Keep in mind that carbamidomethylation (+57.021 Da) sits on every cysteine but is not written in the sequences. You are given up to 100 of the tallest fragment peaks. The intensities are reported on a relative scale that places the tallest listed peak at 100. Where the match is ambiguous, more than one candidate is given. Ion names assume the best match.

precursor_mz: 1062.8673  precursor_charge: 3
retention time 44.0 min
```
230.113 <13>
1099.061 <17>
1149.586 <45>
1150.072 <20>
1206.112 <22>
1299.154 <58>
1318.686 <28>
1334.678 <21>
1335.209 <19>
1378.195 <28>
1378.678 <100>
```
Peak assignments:
230.11  internal TQ
1099.06  y19(2+)
1149.59  y20(2+)
1299.15  y23(2+)
1318.69  y11
1334.68  y24(2+)
1378.20  y25(2+)
Candidate sequences:
* TTTQSAGEITGNVLFYNAPEPLNREQHAK (90%)
Modifications: none
Formula: C138H216N40O47
Calculated mass: 3185.5742 Da
Precursor mass error: +1.9 ppm
Explained intensity: 57%
Bonds covered: 6 of 28
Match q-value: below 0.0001
From protein: SapC surface layer protein (CCNA_00215, A0A0H3C4Q7)
Neutral mass: 3185.580 Da
Stretches of unproven order: T1-Q4, G7-I9, G11-A18, P19-K29

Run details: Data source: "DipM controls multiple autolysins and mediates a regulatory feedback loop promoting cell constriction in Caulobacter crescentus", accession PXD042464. This sample is of Caulobacter vibrioides origin. Experimental condition: strain: NA1000 derivative; material: cells; extract: anti-FLAG co-immunoprecipitation after formaldehyde crosslinking. Protein digestion was performed with trypsin. Fragment spectra were generated by HCD and measured on Q Exactive Plus.